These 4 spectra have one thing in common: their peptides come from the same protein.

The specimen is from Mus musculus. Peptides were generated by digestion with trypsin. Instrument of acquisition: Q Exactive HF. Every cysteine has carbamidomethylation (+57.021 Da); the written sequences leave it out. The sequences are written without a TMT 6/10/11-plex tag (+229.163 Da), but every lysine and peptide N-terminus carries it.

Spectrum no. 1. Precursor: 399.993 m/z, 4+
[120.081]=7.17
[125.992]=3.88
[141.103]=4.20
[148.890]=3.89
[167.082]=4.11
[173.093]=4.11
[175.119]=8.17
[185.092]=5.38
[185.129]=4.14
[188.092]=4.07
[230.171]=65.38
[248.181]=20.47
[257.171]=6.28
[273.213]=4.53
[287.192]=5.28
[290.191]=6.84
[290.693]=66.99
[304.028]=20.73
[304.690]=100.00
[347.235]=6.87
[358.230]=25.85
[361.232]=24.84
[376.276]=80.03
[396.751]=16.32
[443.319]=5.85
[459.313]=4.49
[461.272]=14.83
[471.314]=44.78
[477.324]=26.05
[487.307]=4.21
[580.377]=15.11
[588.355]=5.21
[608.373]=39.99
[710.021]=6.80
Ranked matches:
* QLHLAEAQTK (confidence 99%)
Marked peaks: 185.13 -> internal-LA; 230.17 -> whole tag; 304.69 -> b(3) 2+; 358.23 -> b(1); 361.23 -> b(4) 2+; 376.28 -> y(1); 396.75 -> b(5) 2+; 443.32 -> a(2); 459.31 -> y(2)-H2O; 461.27 -> b(6) 2+; 471.31 -> b(2); 477.32 -> y(2); 580.38 -> a(3); 588.36 -> y(3)-NH3; 608.37 -> b(3)

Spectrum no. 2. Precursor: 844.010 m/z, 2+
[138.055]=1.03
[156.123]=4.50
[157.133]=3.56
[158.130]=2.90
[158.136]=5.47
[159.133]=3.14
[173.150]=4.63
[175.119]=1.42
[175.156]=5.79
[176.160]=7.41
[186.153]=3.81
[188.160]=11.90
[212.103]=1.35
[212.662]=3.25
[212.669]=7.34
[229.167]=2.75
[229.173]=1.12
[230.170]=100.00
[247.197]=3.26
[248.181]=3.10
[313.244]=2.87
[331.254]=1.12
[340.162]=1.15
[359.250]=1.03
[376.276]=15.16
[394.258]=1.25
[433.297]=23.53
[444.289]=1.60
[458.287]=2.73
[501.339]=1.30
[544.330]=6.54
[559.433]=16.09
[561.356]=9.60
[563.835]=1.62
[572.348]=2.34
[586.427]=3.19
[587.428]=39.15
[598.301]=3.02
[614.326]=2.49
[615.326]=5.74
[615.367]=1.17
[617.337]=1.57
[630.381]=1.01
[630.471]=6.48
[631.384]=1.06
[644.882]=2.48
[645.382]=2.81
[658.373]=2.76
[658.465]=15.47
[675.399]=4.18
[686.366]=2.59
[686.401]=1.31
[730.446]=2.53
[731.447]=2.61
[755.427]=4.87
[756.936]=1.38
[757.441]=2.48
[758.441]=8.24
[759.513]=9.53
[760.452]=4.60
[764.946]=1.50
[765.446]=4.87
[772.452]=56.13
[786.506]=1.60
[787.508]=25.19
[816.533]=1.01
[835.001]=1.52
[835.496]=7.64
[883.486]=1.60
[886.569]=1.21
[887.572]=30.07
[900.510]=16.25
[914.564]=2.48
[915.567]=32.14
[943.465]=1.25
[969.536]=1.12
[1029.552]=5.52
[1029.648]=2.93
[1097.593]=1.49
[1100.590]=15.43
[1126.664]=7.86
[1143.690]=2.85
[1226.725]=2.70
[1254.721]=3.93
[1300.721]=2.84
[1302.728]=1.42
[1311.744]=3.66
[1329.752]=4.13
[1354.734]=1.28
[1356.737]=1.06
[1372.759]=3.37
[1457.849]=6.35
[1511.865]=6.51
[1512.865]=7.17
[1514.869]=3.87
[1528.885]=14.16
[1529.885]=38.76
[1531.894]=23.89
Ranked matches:
* KAEGAPNQGK (confidence 99%)
Marked peaks: 212.10 -> internal-PN; 230.17 -> whole tag; 340.16 -> internal-PNQ; 359.25 -> y(1)-NH3; 376.28 -> y(1); 433.30 -> y(2); 458.29 -> b(5) 2+; 544.33 -> y(3)-NH3; 559.43 -> a(1); 561.36 -> y(3); 563.84 -> b(7) 2+; 587.43 -> b(1); 630.47 -> a(2); 658.37 -> y(4)-NH3; 658.47 -> b(2); 675.40 -> y(4); 755.43 -> y(5)-NH3; 759.51 -> a(3); 772.45 -> y(5); 787.51 -> b(3); 835.00 -> precursor-H2O 2+; 835.50 -> precursor-NH3 2+; 883.49 -> y(7)-NH3; 887.57 -> a(5); 900.51 -> y(7); 915.57 -> b(5); 1029.55 -> y(8); 1100.59 -> y(9); 1126.66 -> b(7); 1226.73 -> a(8); 1254.72 -> b(8); 1311.74 -> b(9)

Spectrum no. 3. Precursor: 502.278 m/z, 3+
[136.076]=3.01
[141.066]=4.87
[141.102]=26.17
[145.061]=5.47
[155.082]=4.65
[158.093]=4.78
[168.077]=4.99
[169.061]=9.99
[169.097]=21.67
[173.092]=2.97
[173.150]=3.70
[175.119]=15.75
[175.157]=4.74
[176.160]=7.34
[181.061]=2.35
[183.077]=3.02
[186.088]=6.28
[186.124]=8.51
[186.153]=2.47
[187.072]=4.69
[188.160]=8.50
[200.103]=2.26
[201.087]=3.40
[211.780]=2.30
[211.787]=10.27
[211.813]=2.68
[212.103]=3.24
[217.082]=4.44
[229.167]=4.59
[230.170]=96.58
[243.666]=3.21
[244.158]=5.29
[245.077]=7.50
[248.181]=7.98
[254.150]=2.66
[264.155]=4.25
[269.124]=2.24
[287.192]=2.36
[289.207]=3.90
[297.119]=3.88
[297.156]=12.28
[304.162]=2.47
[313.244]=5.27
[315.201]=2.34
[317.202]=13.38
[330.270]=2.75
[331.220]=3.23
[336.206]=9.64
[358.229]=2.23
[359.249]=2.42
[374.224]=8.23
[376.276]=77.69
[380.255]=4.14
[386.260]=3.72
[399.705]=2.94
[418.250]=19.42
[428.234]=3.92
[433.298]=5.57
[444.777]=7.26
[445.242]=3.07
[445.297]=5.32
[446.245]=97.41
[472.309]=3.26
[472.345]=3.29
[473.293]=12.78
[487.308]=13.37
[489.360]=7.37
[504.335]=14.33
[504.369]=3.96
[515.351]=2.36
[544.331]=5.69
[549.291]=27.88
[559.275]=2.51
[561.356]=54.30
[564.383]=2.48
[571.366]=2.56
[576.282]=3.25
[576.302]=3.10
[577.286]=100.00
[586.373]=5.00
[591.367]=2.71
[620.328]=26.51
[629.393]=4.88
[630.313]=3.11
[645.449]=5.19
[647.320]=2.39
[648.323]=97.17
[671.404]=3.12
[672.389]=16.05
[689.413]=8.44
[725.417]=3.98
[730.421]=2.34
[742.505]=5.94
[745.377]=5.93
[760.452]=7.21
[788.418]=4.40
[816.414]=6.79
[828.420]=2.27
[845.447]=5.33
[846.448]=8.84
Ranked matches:
* SEMAPAQGQK (confidence 99%)
Marked peaks: 141.10 -> internal-AP-CO; 158.09 -> internal-QG-CO; 169.10 -> internal-AP; 186.09 -> internal-QG; 200.10 -> internal-AQ; 230.17 -> whole tag; 244.16 -> y(2)-NH3 2+; 289.21 -> a(1); 297.16 -> internal-PAQ; 317.20 -> b(1); 359.25 -> y(1)-NH3; 376.28 -> y(1); 418.25 -> a(2); 428.23 -> b(2)-H2O; 446.25 -> b(2); 487.31 -> y(2)-NH3; 504.34 -> y(2); 544.33 -> y(3)-NH3; 549.29 -> a(3); 559.28 -> b(3)-H2O; 561.36 -> y(3); 577.29 -> b(3); 620.33 -> a(4); 630.31 -> b(4)-H2O; 648.32 -> b(4); 671.40 -> y(4)-H2O; 672.39 -> y(4)-NH3; 689.41 -> y(4); 745.38 -> b(5); 760.45 -> y(5); 788.42 -> a(6); 816.41 -> b(6)

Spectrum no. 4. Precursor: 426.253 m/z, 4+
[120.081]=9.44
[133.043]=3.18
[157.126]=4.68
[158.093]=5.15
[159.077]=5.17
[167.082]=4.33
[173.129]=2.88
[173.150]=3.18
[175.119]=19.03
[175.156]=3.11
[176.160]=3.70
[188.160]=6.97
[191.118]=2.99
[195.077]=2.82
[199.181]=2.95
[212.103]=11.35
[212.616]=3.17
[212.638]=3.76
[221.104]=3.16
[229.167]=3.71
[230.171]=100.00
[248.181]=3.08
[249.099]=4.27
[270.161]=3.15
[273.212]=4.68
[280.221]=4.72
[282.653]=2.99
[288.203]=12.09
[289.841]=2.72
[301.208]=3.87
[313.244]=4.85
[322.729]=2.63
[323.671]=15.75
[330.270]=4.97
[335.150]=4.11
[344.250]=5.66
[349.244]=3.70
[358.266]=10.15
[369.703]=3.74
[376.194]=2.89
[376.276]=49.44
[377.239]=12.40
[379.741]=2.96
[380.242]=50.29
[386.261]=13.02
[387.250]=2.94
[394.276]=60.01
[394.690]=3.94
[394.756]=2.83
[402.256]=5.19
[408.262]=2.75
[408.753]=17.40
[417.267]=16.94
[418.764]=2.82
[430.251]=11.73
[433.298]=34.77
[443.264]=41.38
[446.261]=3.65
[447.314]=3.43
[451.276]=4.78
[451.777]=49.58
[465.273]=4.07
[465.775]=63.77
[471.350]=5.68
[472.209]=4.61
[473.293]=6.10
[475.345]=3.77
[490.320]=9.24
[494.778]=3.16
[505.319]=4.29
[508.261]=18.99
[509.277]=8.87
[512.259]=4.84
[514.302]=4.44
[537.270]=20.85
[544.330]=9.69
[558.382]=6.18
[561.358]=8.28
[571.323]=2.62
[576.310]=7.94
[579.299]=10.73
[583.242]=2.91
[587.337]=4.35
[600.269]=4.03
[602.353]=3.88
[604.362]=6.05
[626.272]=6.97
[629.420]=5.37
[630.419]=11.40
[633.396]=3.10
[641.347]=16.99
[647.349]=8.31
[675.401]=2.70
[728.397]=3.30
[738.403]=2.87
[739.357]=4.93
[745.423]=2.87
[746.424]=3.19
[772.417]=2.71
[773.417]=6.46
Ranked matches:
* KGDGNPNQGK (confidence 99%)
Marked peaks: 230.17 -> whole tag; 322.73 -> b(2) 2+; 358.27 -> y(1)-H2O; 376.28 -> y(1); 380.24 -> b(3) 2+; 408.75 -> b(4) 2+; 433.30 -> y(2); 465.78 -> b(5) 2+; 514.30 -> b(6) 2+; 544.33 -> y(3)-NH3; 561.36 -> y(3); 571.32 -> b(7) 2+; 675.40 -> y(4)

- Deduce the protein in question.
  Ribosome-binding protein 1 (Rrbp1, Q99PL5).